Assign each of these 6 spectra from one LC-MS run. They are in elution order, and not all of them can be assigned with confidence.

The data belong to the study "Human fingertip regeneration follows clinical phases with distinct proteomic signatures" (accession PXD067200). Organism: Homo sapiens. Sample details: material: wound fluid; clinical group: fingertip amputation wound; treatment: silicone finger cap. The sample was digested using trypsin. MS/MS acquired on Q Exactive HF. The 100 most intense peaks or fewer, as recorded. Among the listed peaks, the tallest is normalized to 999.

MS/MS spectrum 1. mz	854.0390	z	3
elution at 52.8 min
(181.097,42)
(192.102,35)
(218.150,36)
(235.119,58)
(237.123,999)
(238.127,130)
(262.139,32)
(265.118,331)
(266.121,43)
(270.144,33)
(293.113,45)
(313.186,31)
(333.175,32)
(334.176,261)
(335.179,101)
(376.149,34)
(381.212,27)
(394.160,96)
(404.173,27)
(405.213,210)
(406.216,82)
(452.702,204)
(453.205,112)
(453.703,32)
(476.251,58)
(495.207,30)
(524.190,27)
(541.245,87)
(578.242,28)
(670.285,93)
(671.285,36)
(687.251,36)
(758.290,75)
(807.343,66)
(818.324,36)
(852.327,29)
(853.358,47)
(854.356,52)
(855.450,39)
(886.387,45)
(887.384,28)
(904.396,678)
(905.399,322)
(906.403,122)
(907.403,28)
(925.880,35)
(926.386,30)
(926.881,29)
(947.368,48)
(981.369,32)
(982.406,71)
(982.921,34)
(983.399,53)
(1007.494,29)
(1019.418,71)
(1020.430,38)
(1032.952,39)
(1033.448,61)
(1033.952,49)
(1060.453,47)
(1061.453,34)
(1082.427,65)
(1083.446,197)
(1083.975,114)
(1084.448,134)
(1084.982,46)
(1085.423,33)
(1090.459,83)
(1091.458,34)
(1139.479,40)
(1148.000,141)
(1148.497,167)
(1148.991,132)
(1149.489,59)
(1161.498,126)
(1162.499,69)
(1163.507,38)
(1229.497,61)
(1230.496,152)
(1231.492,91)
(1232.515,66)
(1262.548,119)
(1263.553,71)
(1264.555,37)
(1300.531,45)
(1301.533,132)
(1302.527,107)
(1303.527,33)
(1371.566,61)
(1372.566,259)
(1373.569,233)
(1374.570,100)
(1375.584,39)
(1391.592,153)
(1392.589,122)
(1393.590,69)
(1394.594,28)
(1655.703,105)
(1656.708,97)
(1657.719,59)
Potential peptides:
#1 TYETTLEK(me3)C(cam)C(cam)AAADPHEC(cam)YAK | fairly high, 90%
Elemental formula: C108H166N28O38S3
Bonds covered: 12 of 20
Ion assignments: 218.15 is y2, 235.12 is internal PH, 237.12 is a2, 238.13 is a2+i, 265.12 is b2, 266.12 is b2+i, 293.11 is internal YE, 376.15 is b3-H2O, 381.21 is y3, 394.16 is b3, 404.17 is y6²⁺, 452.70 is y7²⁺, 453.21 is y7²⁺+i, 453.70 is y7²⁺+2i, 495.21 is b4, 524.19 is internal PHEC(cam), 541.25 is y4, 578.24 is b5-H2O, 670.29 is y5, 671.29 is y5+i, 687.25 is internal PHEC(cam)Y, 758.29 is internal PHEC(cam)YA, 807.34 is y6, 886.39 is y7-H2O, 887.38 is y7-H2O+i, 904.40 is y7, 905.40 is y7+i, 906.40 is y7+2i, 907.40 is y7+3i, 1019.42 is y8, 1020.43 is y8+i, 1033.45 is y17²⁺, 1033.95 is y17²⁺+i, 1083.98 is y18²⁺, 1090.46 is y9, 1091.46 is y9+i, 1161.50 is y10, 1162.50 is y10+i, 1163.51 is y10+2i

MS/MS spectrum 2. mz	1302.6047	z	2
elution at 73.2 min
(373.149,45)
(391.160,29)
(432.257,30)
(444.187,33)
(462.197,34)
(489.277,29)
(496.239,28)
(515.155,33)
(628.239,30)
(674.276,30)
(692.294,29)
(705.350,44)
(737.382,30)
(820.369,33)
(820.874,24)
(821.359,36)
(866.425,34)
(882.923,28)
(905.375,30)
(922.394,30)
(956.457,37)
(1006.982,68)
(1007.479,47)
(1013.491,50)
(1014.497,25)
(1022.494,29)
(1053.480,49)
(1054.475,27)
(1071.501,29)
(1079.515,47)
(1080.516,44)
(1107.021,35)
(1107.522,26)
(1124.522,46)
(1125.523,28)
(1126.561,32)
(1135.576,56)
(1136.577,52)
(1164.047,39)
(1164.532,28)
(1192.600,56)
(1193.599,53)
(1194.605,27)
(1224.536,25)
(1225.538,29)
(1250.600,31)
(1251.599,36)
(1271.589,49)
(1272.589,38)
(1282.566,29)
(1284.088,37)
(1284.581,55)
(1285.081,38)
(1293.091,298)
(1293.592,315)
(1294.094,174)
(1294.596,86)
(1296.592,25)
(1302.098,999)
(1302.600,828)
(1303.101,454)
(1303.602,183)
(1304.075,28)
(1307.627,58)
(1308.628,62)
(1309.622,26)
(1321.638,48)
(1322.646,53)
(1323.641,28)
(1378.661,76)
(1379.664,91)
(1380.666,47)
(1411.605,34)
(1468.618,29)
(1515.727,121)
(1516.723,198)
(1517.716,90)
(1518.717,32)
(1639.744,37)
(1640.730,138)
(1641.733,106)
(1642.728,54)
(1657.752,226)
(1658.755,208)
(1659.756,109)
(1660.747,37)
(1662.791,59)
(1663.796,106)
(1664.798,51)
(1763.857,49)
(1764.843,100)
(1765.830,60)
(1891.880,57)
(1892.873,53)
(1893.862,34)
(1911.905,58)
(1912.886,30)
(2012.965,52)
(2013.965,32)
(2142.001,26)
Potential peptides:
#1 SAVVSGSSRM(ox)SC(cam)VARSGGAGGGAC(cam)GFR | very low, 30%
#2 NFIMEGGAM(ox)VLADGGVVC(cam)IDEFDK via the M+1 peak | very low, 5%
#3 anything else | medium, 65%
Ion assignments under the best match: 1225.54 is b12, 1302.60 is precursor²⁺, 1303.10 is precursor²⁺+i, 1303.60 is precursor²⁺+2i, 1379.66 is y15, 1380.67 is y15+i

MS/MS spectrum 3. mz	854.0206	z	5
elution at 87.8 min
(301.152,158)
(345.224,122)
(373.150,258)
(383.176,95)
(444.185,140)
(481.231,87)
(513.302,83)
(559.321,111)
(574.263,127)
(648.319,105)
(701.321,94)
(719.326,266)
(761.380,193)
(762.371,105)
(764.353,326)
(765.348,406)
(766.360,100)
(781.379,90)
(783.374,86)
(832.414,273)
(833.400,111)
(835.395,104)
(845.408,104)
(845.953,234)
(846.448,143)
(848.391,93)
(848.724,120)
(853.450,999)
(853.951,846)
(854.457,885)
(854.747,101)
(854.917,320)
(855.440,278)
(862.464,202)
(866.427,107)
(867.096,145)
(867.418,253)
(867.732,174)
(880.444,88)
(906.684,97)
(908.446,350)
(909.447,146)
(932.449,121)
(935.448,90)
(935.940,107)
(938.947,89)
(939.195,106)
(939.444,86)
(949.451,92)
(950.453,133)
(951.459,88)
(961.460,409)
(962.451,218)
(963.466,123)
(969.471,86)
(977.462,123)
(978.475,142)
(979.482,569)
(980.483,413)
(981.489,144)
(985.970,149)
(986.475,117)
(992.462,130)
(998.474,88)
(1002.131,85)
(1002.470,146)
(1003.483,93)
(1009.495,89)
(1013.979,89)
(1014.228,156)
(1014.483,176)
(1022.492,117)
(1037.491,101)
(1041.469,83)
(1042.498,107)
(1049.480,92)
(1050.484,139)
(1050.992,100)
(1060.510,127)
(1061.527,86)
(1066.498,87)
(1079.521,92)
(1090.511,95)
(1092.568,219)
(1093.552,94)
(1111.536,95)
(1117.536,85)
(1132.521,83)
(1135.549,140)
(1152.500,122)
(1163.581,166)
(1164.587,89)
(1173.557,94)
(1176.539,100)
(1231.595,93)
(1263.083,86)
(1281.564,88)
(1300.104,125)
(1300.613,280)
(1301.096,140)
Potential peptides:
#1 VLSNVESGFSLKPC(cam)ALSEIGC(cam)HM(ox)NIFQHLAFSDVDVAR via the M+2 peak | medium, 80%
#2 VLSNVESGFSLKPC(cam)ALSEIGC(cam)H(ox)MNIFQHLAFSDVDVAR via the M+2 peak | very low, 5%
#3 anything else | very low, 15%
Ion assignments under the best match: 301.15 is internal SNV, 345.22 is y3, 513.30 is b5, 559.32 is y5, 761.38 is y7, 908.45 is y8, 909.45 is y8+i, 962.45 is y9-NH3, 979.48 is y9, 980.48 is y9+i, 981.49 is y9+2i, 1092.57 is y10, 1173.56 is y20²⁺

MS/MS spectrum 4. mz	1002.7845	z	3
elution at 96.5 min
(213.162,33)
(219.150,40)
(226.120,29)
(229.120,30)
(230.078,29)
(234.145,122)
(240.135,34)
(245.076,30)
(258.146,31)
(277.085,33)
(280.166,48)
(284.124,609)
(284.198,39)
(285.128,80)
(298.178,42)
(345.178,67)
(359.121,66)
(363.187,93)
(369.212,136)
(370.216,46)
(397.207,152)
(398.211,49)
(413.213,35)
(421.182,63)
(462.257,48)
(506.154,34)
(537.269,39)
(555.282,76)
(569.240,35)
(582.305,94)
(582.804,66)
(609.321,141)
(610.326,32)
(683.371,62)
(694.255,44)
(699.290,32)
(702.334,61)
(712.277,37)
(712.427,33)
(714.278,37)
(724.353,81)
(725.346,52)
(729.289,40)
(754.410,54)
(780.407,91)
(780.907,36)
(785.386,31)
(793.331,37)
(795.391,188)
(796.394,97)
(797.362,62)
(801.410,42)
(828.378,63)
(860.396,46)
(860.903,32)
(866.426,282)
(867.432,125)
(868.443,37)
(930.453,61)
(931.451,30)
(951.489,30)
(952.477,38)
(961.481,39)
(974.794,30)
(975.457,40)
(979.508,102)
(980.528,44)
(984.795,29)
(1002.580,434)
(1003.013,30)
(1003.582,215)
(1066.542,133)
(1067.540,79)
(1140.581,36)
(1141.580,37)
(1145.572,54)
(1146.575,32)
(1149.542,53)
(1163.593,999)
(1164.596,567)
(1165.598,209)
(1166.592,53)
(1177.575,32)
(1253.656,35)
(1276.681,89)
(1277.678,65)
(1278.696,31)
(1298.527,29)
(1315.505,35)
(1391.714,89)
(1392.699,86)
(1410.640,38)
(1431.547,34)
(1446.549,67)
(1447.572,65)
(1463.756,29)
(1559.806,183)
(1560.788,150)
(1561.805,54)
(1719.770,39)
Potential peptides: unknown

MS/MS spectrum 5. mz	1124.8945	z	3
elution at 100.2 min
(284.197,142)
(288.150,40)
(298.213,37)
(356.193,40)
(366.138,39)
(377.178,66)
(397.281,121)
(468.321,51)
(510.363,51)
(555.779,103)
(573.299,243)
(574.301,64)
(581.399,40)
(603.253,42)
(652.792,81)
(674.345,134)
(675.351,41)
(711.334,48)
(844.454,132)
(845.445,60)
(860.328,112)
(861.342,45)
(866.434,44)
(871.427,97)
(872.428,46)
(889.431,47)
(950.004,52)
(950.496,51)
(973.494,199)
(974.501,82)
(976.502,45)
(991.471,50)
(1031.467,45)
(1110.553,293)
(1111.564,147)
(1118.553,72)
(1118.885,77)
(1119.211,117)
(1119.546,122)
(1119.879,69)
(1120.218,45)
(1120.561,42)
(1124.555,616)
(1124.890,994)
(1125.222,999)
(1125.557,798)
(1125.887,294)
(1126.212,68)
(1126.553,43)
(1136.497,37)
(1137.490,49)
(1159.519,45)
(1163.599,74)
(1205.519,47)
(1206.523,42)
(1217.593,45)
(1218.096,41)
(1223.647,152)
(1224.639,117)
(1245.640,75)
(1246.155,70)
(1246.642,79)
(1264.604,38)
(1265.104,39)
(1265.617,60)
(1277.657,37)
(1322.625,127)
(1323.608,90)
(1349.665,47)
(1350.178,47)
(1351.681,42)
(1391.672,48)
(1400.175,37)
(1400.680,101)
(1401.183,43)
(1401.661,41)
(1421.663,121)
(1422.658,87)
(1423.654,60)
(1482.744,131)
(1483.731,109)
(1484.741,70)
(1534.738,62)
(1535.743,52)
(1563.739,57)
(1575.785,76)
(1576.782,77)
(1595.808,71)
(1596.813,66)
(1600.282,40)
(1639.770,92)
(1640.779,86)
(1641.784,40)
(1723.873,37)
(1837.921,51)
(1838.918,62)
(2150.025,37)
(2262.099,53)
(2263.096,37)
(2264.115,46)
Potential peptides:
#1 RMPC(cam)AEDYLSVVLNQLC(cam)VLHEK(carb)TPVSDR | fairly high, 90%
Elemental formula: C143H234N42O46S3
Bonds covered: 10 of 27
Ion assignments: 288.15 is b2, 356.19 is internal LNQ, 377.18 is y3, 573.30 is y5, 574.30 is y5+i, 603.25 is b10-H2O²⁺, 652.79 is b11-H2O²⁺, 674.35 is y6, 675.35 is y6+i, 711.33 is b12²⁺, 845.45 is y7, 860.33 is b7, 976.50 is y16²⁺, 1124.89 is precursor³⁺, 1125.22 is precursor³⁺+i, 1125.56 is precursor³⁺+2i, 1125.89 is precursor³⁺+3i, 1136.50 is b9, 1137.49 is b9+i, 1205.52 is b10-H2O, 1206.52 is b10-H2O+i, 1264.60 is b21²⁺, 1265.10 is b21²⁺+i, 1265.62 is b21²⁺+2i, 1400.68 is b23²⁺, 1401.18 is b23²⁺+i, 1421.66 is b12, 1422.66 is b12+i, 1423.65 is b12+2i, 1534.74 is b13, 1535.74 is b13+i, 1838.92 is y15, 2262.10 is b19, 2263.10 is b19+i, 2264.12 is b19+2i

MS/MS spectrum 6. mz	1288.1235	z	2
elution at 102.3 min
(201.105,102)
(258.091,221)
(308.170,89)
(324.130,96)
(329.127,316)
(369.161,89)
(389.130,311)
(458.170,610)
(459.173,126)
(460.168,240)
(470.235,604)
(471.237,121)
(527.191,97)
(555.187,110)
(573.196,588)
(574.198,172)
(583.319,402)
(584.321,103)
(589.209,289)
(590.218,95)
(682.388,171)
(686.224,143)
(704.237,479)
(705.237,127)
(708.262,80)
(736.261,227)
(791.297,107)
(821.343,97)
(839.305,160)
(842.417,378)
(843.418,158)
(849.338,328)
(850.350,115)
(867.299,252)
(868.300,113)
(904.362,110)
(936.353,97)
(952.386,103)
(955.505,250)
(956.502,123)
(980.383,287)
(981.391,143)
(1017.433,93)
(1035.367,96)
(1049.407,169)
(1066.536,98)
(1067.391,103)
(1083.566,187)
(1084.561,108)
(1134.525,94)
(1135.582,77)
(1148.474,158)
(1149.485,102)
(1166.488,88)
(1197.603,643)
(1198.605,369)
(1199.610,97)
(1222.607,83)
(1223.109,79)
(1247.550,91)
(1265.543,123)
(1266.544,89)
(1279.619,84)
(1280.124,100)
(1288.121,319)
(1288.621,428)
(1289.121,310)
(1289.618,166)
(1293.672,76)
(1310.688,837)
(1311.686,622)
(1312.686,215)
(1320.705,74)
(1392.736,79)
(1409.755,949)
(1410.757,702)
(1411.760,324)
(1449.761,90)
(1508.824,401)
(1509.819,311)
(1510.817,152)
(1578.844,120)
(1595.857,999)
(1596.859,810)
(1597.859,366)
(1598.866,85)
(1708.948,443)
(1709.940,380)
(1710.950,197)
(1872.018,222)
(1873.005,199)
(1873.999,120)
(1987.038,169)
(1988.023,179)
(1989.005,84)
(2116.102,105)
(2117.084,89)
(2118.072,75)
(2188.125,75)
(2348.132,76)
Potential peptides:
#1 MPC(cam)AEDYLSVVLNQLC(cam)VLH(cam)EK | low, 50%
#2 MPC(cam)AEDYLSVVLNQLC(cam)VLHE(cam)K | very low, 20%
#3 anything else | very low, 30%
Ion assignments under the best match: 201.11 is a2, 258.09 is internal PC(cam), 308.17 is internal LH(cam), 324.13 is internal H(cam)E, 329.13 is internal PC(cam)A, 389.13 is b3, 458.17 is internal PC(cam)AE, 459.17 is internal PC(cam)AE+i, 460.17 is b4, 470.24 is y3, 471.24 is y3+i, 573.20 is internal PC(cam)AED, 574.20 is internal PC(cam)AED+i, 583.32 is y4, 584.32 is y4+i, 589.21 is b5, 590.22 is b5+i, 682.39 is y5, 686.22 is b6-H2O, 704.24 is b6, 705.24 is b6+i, 736.26 is internal PC(cam)AEDY, 839.31 is a7, 842.42 is y6, 843.42 is y6+i, 867.30 is b7, 868.30 is b7+i, 952.39 is a8, 955.51 is y7, 956.50 is y7+i, 980.38 is b8, 981.39 is b8+i, 1049.41 is b9-H2O, 1066.54 is y8-NH3, 1083.57 is y8, 1084.56 is y8+i, 1148.47 is b10-H2O, 1149.49 is b10-H2O+i, 1166.49 is b10, 1197.60 is y9, 1198.61 is y9+i, 1199.61 is y9+2i, 1222.61 is y20²⁺, 1223.11 is y20²⁺+i, 1247.55 is b11-H2O, 1265.54 is b11, 1266.54 is b11+i, 1279.62 is precursor-NH3²⁺, 1280.12 is precursor-NH3²⁺+i, 1288.12 is precursor²⁺, 1288.62 is precursor²⁺+i, 1289.12 is precursor²⁺+2i, 1289.62 is precursor²⁺+3i, 1293.67 is y10-NH3, 1310.69 is y10, 1311.69 is y10+i, 1312.69 is y10+2i, 1392.74 is y11-NH3, 1409.76 is y11, 1410.76 is y11+i, 1411.76 is y11+2i, 1508.82 is y12, 1509.82 is y12+i, 1510.82 is y12+2i, 1578.84 is y13-NH3, 1595.86 is y13, 1596.86 is y13+i, 1597.86 is y13+2i, 1598.87 is y13+3i, 1708.95 is y14, 1709.94 is y14+i, 1710.95 is y14+2i, 1872.02 is y15, 1987.04 is y16